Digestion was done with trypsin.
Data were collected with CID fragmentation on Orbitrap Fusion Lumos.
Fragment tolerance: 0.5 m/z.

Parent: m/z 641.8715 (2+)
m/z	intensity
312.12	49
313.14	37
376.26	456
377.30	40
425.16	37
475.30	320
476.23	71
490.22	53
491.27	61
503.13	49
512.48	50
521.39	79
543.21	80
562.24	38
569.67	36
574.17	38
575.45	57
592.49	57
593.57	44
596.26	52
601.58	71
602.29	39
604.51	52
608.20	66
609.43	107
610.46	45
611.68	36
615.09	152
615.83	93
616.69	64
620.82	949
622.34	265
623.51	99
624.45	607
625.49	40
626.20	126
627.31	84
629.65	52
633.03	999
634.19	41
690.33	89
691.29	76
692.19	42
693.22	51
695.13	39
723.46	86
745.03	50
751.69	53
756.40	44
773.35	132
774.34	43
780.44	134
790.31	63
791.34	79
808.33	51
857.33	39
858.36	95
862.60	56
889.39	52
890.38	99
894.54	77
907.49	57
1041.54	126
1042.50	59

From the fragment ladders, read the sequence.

A neutral mass of 1281.728 Da follows from the precursor at m/z 641.8715 with charge 2+.

y series (read from the C-terminus; start 19.018, water plus a proton):
y1 376.26: +357.24 = K(+229.16)
y2 475.30: +99.04 = V
y3 622.34: +147.04 = F
y4 723.46: +101.12 = T
y5 780.44: +56.98 = G
y6 894.54: +114.10 = N
y7 1041.54: +147.00 = F
Beyond the last y ion, up to the whole peptide (MH+): 241.20 = perhaps L/I + Q (order unknown)

From the N-terminus, the b series, with one proton (1.007) as its origin:
b? 503.13: +502.12 = a gap (residues unknown)
b? 808.33: +305.20 = a gap (residues unknown)
b? 907.49: +99.16 = V
Last b ion to MH+ minus water: 357.24 = K(+229.16)

From these steps alone: (241.20 Da)FNGTFVK(tmt).

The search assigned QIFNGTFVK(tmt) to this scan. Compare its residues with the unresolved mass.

QI weighs 241.143, for the gap of 241.20.
Its calculated mass is 1281.728 Da, and the precursor gives 1281.728.

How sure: confident
Fragment assignments:
  376.26 y1 +K(tmt)
  475.30 y2 +V
  622.34 y3 +F
  723.46 y4 +T
  780.44 y5 +G
  894.54 y6 +N
  1041.54 y7 +F
  503.13 b4
  808.33 b7 +GTF
  907.49 b8 +V
  543.21 b5-NH3
  790.31 b7-H2O
  791.34 b7-NH3
  889.39 b8-H2O
  890.38 b8-NH3
  633.03 prec-H2O(2+)
  377.30 y1 M+1
  476.23 y2 M+1
  623.51 y3 M+1
  1042.50 y7 M+1